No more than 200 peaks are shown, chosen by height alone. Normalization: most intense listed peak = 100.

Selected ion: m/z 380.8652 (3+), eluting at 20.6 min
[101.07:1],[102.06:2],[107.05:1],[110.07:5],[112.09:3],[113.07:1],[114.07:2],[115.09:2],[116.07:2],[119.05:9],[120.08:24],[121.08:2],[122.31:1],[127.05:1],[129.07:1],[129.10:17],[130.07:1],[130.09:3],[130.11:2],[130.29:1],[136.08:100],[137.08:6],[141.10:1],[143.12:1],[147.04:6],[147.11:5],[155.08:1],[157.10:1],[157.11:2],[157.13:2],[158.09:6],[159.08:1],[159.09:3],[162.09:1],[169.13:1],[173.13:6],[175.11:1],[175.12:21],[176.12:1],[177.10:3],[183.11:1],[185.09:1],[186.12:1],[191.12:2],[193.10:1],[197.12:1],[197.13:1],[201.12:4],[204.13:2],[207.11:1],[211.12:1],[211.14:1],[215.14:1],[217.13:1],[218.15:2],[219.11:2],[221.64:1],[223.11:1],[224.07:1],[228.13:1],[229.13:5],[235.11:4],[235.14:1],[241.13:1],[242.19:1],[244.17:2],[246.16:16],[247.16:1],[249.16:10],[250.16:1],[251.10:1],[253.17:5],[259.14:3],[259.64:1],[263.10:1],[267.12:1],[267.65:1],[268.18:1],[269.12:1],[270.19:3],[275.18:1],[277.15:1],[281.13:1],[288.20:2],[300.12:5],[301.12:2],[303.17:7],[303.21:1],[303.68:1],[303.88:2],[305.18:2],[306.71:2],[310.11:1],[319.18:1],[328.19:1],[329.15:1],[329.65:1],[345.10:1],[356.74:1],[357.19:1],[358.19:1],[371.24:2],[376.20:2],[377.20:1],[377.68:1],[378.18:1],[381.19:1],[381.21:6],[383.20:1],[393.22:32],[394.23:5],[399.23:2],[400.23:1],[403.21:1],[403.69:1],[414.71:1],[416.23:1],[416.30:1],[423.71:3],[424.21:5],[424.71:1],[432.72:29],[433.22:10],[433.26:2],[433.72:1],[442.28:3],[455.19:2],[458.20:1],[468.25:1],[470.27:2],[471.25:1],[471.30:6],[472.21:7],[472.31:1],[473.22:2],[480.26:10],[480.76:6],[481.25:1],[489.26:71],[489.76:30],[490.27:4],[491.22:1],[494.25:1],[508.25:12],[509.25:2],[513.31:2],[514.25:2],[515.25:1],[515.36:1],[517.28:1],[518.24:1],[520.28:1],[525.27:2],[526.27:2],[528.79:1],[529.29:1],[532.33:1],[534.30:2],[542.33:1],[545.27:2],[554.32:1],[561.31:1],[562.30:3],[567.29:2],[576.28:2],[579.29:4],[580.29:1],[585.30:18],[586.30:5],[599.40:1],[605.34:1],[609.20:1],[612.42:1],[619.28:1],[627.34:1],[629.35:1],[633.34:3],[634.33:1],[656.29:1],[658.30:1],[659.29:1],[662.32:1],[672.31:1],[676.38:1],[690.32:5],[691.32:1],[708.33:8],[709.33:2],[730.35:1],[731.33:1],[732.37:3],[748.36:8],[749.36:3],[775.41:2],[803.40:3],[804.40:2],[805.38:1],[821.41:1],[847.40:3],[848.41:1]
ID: YLREADFAR
Assignment confidence: 99%
Modified residues: none
Elemental formula: C51H77N15O15
Theoretical neutral mass: 1139.5724 Da
Error: +1.2 ppm
Intensity explained: 68%
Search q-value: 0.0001
Source protein: Protein THEM6 (THEM6, Q8WUY1)
Measured neutral mass: 1139.574 Da
Annotated peaks:
* 102.06 = E immonium
* 112.09 = R-NH3 immonium
* 120.08 = F immonium
* 121.08 = F immonium isotope
* 136.08 = Y immonium
* 137.08 = Y immonium isotope
* 157.11 = y1-H2O
* 158.09 = y1-NH3
* 175.12 = y1
* 176.12 = y1 isotope
* 191.12 = FA-CO internal
* 197.12 = y3^2
* 217.13 = b3^2
* 219.11 = FA internal
* 229.13 = y2-NH3
* 235.11 = DF-CO internal
* 246.16 = y2
* 247.16 = y2 isotope
* 249.16 = a2
* 250.16 = a2 isotope
* 259.14 = b2-H2O
* 263.10 = DF internal
* 270.19 = LR internal
* 277.15 = b2
* 357.19 = REA internal
* 376.20 = y3-NH3
* 393.22 = y3
* 394.23 = y3 isotope
* 399.23 = LRE internal
* 416.23 = b3-NH3
* 423.71 = y7-H2O^2
* 424.21 = y7-NH3^2
* 424.71 = y7-NH3^2 isotope
* 432.72 = y7^2
* 433.22 = y7^2 isotope
* 433.26 = b3
* 433.72 = y7^2 2nd isotope
* 470.27 = LREA internal
* 472.21 = READ internal
* 473.22 = READ internal isotope
* 480.26 = y8-H2O^2
* 480.76 = y8-H2O^2 isotope
* 481.25 = y8-H2O^2 2nd isotope
* 489.26 = y8^2
* 489.76 = y8^2 isotope
* 490.27 = y8^2 2nd isotope
* 491.22 = y4-NH3
* 508.25 = y4
* 509.25 = y4 isotope
* 534.30 = a4
* 545.27 = b4-NH3
* 562.30 = b4
* 579.29 = y5
* 580.29 = y5 isotope
* 605.34 = a5
* 633.34 = b5
* 634.33 = b5 isotope
* 690.32 = y6-H2O
* 691.32 = y6-H2O isotope
* 708.33 = y6
* 709.33 = y6 isotope
* 730.35 = b6-H2O
* 731.33 = b6-NH3
* 748.36 = b6
* 749.36 = b6 isotope
* 847.40 = y7-NH3
* 848.41 = y7-NH3 isotope

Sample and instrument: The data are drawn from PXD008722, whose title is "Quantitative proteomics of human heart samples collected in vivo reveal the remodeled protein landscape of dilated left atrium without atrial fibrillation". Biological source: Homo sapiens. Sample details: material: right atrium biopsy; clinical group: mitral valve regurgitation; fraction: 8. Protein digestion was performed with trypsin. Fragment spectra were generated by HCD and measured on Q Exactive.